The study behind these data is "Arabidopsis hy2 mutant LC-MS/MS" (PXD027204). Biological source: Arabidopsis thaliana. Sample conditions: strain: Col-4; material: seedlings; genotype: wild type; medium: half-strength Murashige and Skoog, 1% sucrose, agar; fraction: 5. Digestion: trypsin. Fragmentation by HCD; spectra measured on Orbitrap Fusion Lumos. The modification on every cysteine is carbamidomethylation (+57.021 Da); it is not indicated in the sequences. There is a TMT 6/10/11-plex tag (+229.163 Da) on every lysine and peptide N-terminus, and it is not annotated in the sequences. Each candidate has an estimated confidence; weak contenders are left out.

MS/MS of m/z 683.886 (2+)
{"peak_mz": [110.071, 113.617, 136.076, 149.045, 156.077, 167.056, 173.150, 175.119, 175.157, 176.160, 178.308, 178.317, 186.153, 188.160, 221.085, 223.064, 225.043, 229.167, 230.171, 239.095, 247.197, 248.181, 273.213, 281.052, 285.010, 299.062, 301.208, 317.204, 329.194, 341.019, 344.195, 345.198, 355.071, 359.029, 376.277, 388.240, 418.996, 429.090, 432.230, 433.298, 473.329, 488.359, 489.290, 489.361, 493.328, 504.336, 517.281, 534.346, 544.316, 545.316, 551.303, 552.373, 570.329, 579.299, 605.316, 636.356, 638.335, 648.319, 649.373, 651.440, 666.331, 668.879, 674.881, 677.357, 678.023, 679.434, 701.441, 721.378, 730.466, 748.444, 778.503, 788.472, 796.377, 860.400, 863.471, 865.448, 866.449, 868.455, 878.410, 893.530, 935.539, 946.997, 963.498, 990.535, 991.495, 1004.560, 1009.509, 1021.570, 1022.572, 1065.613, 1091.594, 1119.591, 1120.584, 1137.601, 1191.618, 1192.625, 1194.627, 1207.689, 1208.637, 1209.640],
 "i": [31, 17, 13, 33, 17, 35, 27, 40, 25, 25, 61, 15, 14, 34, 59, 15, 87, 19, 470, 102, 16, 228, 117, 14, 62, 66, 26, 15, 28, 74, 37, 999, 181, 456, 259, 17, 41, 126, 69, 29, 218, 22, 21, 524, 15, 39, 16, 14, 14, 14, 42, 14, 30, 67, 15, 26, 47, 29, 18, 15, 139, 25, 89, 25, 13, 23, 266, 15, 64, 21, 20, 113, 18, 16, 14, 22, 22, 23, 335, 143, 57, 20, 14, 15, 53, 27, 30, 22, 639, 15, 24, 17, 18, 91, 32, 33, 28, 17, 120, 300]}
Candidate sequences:
1) N[+0.9840]SFSPDLK, very high
Modifications: deamidation on N1
Theoretical neutral mass: 1365.7546 Da
Explained intensity: 52%
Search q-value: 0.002
Stretches of unproven order: P5-D6
Fragment ions: 376.28 y1, 489.36 y2, 701.44 y4, 788.47 y5, 935.54 y6, 1022.57 y7, 345.20 b1, 432.23 b2, 579.30 b3, 666.33 b4, 878.41 b6, 991.50 b7, 1004.56 y7-18, 648.32 b4-18, 860.40 b6-18, 317.20 a1, 551.30 a3, 638.34 a4, 963.50 a7, 674.88 precursor-18^2, 230.17 tag ion